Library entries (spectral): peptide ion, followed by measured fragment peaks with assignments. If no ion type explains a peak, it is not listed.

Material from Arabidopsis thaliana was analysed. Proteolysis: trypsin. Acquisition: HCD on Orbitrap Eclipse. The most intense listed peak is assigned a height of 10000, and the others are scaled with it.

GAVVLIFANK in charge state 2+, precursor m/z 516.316
86.096=10000 <Imm-L/I>
120.080=6623 <Imm-F>
228.134=4146 <b3>
705.430=3259 <y6>
592.345=3004 <y5>
479.263=2937 <y4>
804.490=2508 <y7>
129.102=1875 <y1-H2O>
101.070=1769 <a2>
147.112=1563 <y1>
261.156=1454 <y2>
332.192=1385 <y3>
Certainty: near certain, 99%

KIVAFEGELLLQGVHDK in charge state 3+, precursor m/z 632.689
796.429=10000 <y7>
555.288=7571 <y5>
129.101=7356 <y1-H2O>
874.468=7248 <b8>
987.549=6698 <b9>
666.322=5606 <y6-NH3>
399.199=5047 <y3>
683.346=5009 <y6>
909.515=4463 <y8>
120.080=3770 <Imm-F>
1100.632=2131 <b10>
745.423=2023 <b7>
665.335=1957 <y6-H2O>
253.092=1912 <internal HD>
1208.661=1695 <y11>
171.112=1474 <internal VA>
262.140=1421 <y2>
Certainty: near certain, 99%

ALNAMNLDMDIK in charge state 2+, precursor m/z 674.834
157.133=10000 <a2>
104.052=7078 <Imm-M>
185.128=6572 <b2>
1164.539=5969 <y10>
848.421=5780 <y7>
979.453=5431 <y8>
299.171=4446 <b3>
260.196=4244 <y2>
147.112=4058 <y1>
621.294=3786 <y5>
Certainty: near certain, 99%

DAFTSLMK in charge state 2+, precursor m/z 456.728
120.080=10000 <Imm-F>
159.076=8633 <a2>
579.316=4089 <y5>
726.383=3999 <y6>
147.112=3069 <y1>
278.152=2194 <y2>
478.269=2010 <y4>
86.096=1863 <Imm-L/I>
187.071=1744 <b2>
129.102=1593 <y1-H2O>
84.081=1229 <Imm-K-NH3>
130.086=1064 <y1-NH3>
302.170=864 <internal TSL>
391.239=688 <y3>
Certainty: near certain, 99%

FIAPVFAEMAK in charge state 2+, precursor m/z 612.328
233.165=10000 <a2>
892.463=5674 <y8>
963.500=5073 <y9>
261.160=4851 <b2>
120.080=4546 <Imm-F>
696.342=4011 <y6>
446.735=2637 <y8^2+>
86.096=1971 <Imm-L/I>
795.410=1656 <y7>
169.133=1390 <internal PV-CO>
549.271=1356 <y5>
197.128=1302 <internal PV>
544.279=1136 <internal PVFAE>
332.197=765 <b3>
415.236=686 <internal APVF>
344.197=657 <internal PVF>
349.191=646 <y3>
169.097=644 <internal AP>
147.112=631 <y1>
398.205=561 <y7^2+>
268.167=526 <internal APV>
Certainty: near certain, 99%